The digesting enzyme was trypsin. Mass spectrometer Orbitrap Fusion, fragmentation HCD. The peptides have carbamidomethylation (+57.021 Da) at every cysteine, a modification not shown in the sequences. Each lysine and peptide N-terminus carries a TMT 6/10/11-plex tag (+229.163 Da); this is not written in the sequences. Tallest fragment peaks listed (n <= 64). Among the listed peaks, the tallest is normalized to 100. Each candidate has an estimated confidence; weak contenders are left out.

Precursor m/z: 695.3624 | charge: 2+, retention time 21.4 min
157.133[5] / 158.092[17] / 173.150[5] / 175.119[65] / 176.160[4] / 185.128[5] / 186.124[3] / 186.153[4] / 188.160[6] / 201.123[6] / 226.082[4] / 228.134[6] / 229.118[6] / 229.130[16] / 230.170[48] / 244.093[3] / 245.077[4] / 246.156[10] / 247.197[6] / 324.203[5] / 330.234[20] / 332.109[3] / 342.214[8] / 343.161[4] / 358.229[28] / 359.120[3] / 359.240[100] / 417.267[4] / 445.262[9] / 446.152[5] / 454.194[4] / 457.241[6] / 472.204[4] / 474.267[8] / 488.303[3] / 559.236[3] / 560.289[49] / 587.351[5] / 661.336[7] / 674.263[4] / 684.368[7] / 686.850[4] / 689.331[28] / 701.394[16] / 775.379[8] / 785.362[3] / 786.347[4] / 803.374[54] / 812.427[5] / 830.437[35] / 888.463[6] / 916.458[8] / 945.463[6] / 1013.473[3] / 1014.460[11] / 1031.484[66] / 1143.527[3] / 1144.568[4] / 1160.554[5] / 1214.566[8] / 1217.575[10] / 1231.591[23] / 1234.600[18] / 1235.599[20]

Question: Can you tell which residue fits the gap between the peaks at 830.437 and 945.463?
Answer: gap=115.026; residue=aspartate (D); residue mass=115.027

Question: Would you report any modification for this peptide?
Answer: None to report.

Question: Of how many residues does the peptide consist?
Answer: Its length is 10 residues.

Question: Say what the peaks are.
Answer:
- 175.12: y1 +R
- 246.16: y2 +A
- 359.24: y3 +L
- 474.27: y4 +D
- 587.35: y5 +L
- 701.39: y6 +N
- 830.44: y7 +E
- 945.46: y8 +D
- 358.23: b1 +Q
- 445.26: b2 +S
- 560.29: b3 +D
- 689.33: b4 +E
- 803.37: b5 +N
- 916.46: b6 +L
- 1031.48: b7 +D
- 1144.57: b8 +L
- 158.09: y1-NH3
- 229.13: y2-NH3
- 342.21: y3-NH3
- 457.24: y4-NH3
- 684.37: y6-NH3
- 812.43: y7-H2O
- 785.36: b5-H2O
- 786.35: b5-NH3
- 1013.47: b7-H2O
- 1014.46: b7-NH3
- 330.23: a1
- 417.27: a2
- 661.34: a4
- 775.38: a5
- 888.46: a6
- 686.85: precursor-NH3²⁺
- 157.13: int. LA-CO
- 185.13: int. LA
- 201.12: int. LD-CO
- 226.08: int. EN-H2O
- 228.13: int. NL
- 229.12: int. LD
- 244.09: int. EN
- 245.08: int. DE
- 332.11: int. SDE
- 343.16: int. NLD
- 359.12: int. DEN
- 446.15: int. SDEN
- 472.20: int. DENL
- 230.17: tag ion

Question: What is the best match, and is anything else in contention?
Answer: QSDENLDLAR
Confidence in the match: near certain
Could also be: -

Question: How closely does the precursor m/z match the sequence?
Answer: That is an error of +0.3 ppm, since the calculated m/z is 695.3622.

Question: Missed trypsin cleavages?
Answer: It has none.